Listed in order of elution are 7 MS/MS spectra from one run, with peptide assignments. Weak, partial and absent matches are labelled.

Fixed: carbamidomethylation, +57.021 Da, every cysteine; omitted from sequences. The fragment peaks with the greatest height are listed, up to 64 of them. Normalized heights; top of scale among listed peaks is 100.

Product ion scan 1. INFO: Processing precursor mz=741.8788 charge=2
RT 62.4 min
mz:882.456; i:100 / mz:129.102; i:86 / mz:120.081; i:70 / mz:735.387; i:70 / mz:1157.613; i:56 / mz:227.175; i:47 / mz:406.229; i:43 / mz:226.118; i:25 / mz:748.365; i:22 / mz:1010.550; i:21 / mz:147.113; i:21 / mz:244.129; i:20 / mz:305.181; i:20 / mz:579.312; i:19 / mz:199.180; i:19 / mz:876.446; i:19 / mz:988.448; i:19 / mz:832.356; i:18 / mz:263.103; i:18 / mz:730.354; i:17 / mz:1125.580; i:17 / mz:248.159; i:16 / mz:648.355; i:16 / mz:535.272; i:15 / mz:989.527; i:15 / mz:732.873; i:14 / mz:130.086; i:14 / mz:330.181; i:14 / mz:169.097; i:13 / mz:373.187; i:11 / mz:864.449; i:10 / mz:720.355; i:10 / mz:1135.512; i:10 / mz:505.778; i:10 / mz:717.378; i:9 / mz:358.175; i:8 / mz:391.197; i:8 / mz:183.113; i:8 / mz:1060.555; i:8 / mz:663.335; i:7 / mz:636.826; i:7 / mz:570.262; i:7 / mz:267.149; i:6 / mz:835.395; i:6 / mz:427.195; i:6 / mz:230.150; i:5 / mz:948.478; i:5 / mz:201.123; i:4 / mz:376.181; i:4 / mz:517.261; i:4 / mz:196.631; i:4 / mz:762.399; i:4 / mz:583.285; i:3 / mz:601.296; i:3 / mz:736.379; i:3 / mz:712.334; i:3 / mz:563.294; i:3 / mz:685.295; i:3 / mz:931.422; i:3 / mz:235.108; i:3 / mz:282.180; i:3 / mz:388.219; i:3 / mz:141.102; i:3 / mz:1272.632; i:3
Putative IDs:
- [-18.0106]-EVFDKFSLETGTK	likely, 75%
- other	long shot, 25%
Fragment ions: {"y8": 882.456, "y1-H2O": 129.102, "immonium F": 120.081, "y7": 735.387, "y4": 406.229, "b6": 748.365, "y9": 1010.550, "y1": 147.113, "DK internal": 244.129, "y3": 305.181, "FD internal": 263.103, "b6-H2O": 730.354, "y10": 1125.580, "y2": 248.159, "y6": 648.355, "y5": 535.272, "parent-H2O++": 732.873, "y1-NH3": 130.086, "a3": 330.181, "y8-H2O": 864.449, "y9++": 505.778, "y7-H2O": 717.378, "b3": 358.175, "FDK internal": 391.197, "a2": 183.113, "y11++": 636.826, "b7": 835.395, "y2-H2O": 230.150, "b8": 948.478, "SL internal": 201.123, "y5-H2O": 517.261, "b5-H2O": 583.285, "b5": 601.296, "y10++": 563.294, "FS internal": 235.108, "y4-H2O": 388.219}

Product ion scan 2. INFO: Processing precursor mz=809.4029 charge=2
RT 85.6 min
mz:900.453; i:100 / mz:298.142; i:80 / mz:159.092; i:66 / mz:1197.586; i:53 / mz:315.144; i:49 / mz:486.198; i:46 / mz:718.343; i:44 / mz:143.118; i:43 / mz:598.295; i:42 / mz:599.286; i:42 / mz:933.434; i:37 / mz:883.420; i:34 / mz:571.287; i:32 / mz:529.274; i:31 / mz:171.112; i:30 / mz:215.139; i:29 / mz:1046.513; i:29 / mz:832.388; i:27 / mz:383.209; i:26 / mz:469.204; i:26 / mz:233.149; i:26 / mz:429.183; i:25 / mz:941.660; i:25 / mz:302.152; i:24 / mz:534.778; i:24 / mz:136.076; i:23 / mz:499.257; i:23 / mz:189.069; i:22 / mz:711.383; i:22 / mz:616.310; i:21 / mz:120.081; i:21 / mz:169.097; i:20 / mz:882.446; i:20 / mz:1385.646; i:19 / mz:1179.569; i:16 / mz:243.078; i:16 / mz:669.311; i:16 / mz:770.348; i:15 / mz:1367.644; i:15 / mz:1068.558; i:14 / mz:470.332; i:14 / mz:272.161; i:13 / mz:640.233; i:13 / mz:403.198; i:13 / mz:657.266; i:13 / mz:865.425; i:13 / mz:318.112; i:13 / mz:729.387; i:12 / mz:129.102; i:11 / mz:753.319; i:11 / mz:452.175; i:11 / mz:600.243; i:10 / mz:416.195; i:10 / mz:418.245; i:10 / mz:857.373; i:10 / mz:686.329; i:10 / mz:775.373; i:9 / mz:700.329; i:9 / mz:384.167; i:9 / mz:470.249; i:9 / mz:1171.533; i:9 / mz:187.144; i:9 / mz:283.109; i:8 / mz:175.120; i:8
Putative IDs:
- LTWQSIGNPAEMGIT	near certain, 99%
Formula: C71H112N18O23S
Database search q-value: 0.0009
Organism: Sordaria macrospora
Order taken from the database: L1-T2, W3-Q4, P9-A10, M12-G13, I14-T15
Fragment ions: {"b8": 900.453, "PAE internal": 298.142, "immonium W": 159.092, "b11": 1197.586, "WQ internal": 315.144, "PAEMG internal": 486.198, "y7": 718.343, "IG-CO internal": 143.118, "b5-H2O": 598.295, "b5-NH3": 599.286, "b8-NH3": 883.420, "b4": 529.274, "IG internal": 171.112, "b2": 215.139, "y8": 832.388, "b3-H2O": 383.209, "y2": 233.149, "PAEM internal": 429.183, "MGI internal": 302.152, "MG internal": 189.069, "b6-H2O": 711.383, "b5": 616.310, "PA internal": 169.097, "b8-H2O": 882.446, "b13": 1385.646, "b11-H2O": 1179.569, "b13-H2O": 1367.644, "b10": 1068.558, "y3-H2O": 272.161, "y4-H2O": 403.198, "EMG internal": 318.112, "b6": 729.387, "TWQ internal": 416.195, "y7-H2O": 700.329, "a2": 187.144}

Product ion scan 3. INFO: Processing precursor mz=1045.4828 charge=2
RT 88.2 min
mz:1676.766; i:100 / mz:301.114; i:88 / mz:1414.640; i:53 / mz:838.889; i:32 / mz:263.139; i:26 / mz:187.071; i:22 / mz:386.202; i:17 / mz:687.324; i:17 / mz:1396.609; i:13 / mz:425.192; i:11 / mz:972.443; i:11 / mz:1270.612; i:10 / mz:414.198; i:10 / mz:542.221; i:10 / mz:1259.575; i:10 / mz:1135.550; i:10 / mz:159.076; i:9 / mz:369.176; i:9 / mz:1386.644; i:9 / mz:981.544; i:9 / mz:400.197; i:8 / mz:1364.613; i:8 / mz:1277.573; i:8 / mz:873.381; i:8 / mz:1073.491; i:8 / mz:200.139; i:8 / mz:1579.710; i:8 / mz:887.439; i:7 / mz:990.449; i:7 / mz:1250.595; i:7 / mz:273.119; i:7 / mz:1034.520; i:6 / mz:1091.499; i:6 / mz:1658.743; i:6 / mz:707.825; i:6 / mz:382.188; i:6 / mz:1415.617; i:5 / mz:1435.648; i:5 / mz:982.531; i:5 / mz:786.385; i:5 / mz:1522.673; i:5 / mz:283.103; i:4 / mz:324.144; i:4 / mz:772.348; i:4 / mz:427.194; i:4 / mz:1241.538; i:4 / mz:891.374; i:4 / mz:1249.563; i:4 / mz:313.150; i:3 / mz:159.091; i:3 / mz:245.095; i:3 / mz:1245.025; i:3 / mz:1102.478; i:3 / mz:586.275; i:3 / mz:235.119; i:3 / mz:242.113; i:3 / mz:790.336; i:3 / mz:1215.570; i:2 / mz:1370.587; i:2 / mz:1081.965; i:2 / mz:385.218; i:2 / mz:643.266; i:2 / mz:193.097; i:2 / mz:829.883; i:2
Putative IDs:
- DANIPGSANDTFTVTWHPF	near certain, 99%
Formula: C95H132N24O30
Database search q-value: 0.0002
Organism: Sordaria macrospora
Order taken from the database: D1-A2, P18-F19
Fragment ions: {"y15": 1676.766, "b3": 301.114, "y15++": 838.889, "y2": 263.139, "b2": 187.071, "a4": 386.202, "y5": 687.324, "TWH internal": 425.192, "b4": 414.198, "PGSAND internal": 542.221, "y9": 1135.550, "a2": 159.076, "y3": 400.197, "y11": 1364.613, "y14": 1579.710, "y7": 887.439, "y10": 1250.595, "a3": 273.119, "y8": 1034.520, "y15-H2O": 1658.743, "y3-H2O": 382.188, "y12": 1435.648, "y6": 786.385, "y13": 1522.673, "b3-H2O": 283.103, "WH internal": 324.144, "PGSAN internal": 427.194, "PGSA internal": 313.150, "immonium W": 159.091, "y4": 586.275, "HP internal": 235.119, "PGS internal": 242.113, "y15-H2O++": 829.883}

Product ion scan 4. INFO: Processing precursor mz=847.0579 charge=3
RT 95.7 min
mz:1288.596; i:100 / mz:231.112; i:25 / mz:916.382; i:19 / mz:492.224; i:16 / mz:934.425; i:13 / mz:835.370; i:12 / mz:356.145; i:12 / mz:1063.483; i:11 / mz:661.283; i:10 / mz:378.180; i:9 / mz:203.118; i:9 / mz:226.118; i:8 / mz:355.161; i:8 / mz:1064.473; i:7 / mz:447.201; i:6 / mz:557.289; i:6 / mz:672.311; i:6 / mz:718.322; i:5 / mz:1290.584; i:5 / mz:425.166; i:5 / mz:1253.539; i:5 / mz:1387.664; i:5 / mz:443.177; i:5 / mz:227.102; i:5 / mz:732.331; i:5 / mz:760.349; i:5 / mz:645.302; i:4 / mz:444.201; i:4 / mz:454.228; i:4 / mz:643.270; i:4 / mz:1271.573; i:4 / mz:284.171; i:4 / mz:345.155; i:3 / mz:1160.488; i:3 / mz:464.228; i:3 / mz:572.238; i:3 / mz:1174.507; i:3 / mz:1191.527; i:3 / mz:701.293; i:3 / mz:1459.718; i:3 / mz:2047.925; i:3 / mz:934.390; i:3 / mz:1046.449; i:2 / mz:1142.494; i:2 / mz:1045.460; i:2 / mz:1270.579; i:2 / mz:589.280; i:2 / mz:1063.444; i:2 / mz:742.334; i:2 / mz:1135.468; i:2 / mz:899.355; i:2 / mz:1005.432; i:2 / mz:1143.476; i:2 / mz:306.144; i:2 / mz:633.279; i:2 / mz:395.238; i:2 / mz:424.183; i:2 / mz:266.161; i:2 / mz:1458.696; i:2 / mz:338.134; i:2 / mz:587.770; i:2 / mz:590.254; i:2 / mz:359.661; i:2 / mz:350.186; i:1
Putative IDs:
- [+26.0157]-FGFNPEESFAVPQEVYDLCHK	very likely, 90%
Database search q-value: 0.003
Organism: Sordaria macrospora
Order taken from the database: F1-G2, E7-S8, P12-Q13, E14-V15, H20-K21
Fragment ions: {"y10": 1288.596, "b2": 231.112, "b8-H2O": 916.382, "b4": 492.224, "y6": 835.370, "PEE internal": 356.145, "y8": 1063.483, "PEESFA internal": 661.283, "b3": 378.180, "a2": 203.118, "PQ internal": 226.118, "PQE internal": 355.161, "y4": 557.289, "y5": 672.311, "b6": 718.322, "y11": 1387.664, "PEES internal": 443.177, "PE internal": 227.102, "y3": 444.201, "VPQE internal": 454.228, "y10-NH3": 1271.573, "y2": 284.171, "a4": 464.228, "y9-NH3": 1174.507, "b6-NH3": 701.293, "y17": 2047.925, "b8": 934.390, "y8-NH3": 1046.449, "y10-H2O": 1270.579, "b5": 589.280, "b9-H2O": 1063.444, "b10-NH3": 1135.468, "SFA internal": 306.144, "y2-H2O": 266.161, "y12": 1458.696, "PEE-H2O internal": 338.134, "a3": 350.186}

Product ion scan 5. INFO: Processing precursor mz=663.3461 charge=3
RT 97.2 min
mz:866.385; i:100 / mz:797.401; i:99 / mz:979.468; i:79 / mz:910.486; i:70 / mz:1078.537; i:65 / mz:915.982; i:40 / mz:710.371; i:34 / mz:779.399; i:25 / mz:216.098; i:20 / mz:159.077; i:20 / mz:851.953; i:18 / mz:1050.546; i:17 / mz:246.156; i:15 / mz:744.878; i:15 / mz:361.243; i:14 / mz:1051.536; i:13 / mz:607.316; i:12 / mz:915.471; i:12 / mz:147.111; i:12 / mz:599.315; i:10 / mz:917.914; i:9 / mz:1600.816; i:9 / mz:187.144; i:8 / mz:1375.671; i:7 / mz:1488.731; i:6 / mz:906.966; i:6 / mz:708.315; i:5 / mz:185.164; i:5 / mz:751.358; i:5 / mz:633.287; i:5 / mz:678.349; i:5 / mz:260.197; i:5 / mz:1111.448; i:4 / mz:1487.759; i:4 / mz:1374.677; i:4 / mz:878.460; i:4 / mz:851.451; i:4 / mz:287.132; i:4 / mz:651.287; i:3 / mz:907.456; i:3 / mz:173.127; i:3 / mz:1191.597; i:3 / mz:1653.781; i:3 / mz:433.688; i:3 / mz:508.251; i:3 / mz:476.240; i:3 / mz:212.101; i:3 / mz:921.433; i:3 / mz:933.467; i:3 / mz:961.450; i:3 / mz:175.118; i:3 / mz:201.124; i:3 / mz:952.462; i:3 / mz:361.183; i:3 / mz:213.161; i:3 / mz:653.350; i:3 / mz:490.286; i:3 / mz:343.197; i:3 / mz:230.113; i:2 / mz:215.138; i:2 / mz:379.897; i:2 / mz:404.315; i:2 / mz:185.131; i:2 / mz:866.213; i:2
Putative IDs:
- SAGATIIDDLVLSGYETLK with a sodium ion in place of a proton (+21.982 Da) (unlocalised)	very likely, 90%
Organism: Sordaria macrospora
Fragment ions: {"b9": 866.385, "y7": 797.401, "b10": 979.468, "y8": 910.486, "b11": 1078.537, "y6": 710.371, "y7-H2O": 779.399, "b3": 216.098, "b2": 159.077, "a11": 1050.546, "y3": 361.243, "y17++": 915.471, "y1": 147.111, "TI-CO internal": 187.144, "y12 isotope": 1375.671, "y17-NH3++": 906.966, "LV-CO internal": 185.164, "b8": 751.358, "y2": 260.197, "y13": 1487.759, "y12": 1374.677, "y16-NH3++": 878.460, "y15++": 851.451, "b4": 287.132, "LS-CO internal": 173.127, "GAT-H2O internal": 212.101, "b10-H2O": 961.450, "LS internal": 201.124, "LV internal": 213.161, "y5": 653.350, "y4": 490.286, "GATI internal": 343.197, "GAT internal": 230.113, "TI internal": 215.138}

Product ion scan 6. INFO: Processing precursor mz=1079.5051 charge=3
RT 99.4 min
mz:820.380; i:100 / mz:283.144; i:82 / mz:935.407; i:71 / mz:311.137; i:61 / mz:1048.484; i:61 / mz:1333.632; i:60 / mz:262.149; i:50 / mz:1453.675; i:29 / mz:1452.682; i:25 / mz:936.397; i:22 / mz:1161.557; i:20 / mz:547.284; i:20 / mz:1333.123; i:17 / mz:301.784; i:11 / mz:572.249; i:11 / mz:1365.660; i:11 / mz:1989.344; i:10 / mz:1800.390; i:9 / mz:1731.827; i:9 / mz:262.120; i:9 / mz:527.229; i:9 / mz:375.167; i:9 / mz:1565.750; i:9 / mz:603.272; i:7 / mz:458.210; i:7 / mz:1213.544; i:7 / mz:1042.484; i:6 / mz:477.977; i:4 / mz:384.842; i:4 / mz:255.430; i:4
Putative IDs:
- FYFNPYNIDSLCHISGFIIN[+0.9840]GTDAVDSR	very likely, 90%
Formula: C146H210N36O46S
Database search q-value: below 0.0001
Order taken from the database: F1-Y2, P5-H13, G16-F17, G21-D23, A24-D26, S27-R28
Fragment ions: {"y8": 820.380, "a2": 283.144, "y9": 935.407, "b2": 311.137, "y10": 1048.484, "y2": 262.149, "y14 isotope": 1453.675, "y14": 1452.682, "y11": 1161.557, "y5": 547.284, "y24++": 1333.123, "b4": 572.249, "y13": 1365.660, "NPY internal": 375.167, "y15": 1565.750, "PYNID internal": 603.272, "b3": 458.210, "b8-NH3": 1042.484}

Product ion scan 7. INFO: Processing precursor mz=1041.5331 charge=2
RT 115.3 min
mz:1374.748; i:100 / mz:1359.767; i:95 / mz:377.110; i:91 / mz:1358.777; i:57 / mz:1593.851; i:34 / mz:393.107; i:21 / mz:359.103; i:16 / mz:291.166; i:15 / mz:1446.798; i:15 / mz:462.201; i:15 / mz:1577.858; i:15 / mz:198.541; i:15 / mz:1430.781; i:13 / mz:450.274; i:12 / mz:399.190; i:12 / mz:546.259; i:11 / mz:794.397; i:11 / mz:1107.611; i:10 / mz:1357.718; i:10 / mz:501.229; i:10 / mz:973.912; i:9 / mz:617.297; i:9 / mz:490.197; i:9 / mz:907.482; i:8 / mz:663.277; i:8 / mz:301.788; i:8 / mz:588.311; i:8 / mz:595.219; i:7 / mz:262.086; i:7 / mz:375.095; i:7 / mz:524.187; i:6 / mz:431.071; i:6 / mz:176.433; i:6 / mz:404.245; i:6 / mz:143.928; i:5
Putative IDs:
- CTDIFAPGLSILSTW[+15.9949]IGSK	likely, 70%
- other	long shot, 30%
Fragment ions: {"y13": 1374.748, "b3": 377.110, "b3-H2O": 359.103, "y3": 291.166, "a4": 462.201, "y7": 794.397, "y10": 1107.611, "y13-NH3": 1357.718, "b4": 490.197, "y8": 907.482, "y5-H2O": 588.311, "b2": 262.086, "y4": 404.245}

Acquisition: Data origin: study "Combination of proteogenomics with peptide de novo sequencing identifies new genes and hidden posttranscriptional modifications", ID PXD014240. Species sampled: Sordaria macrospora. Sample details: strain: R19027 (wild type); genotype: wild type; genome: PRJNA391581; material: mycelium; time: 7 days; medium: BMM liquid medium; method: trypsin digestion, pH 8. The protein sample was treated with trypsin for digestion.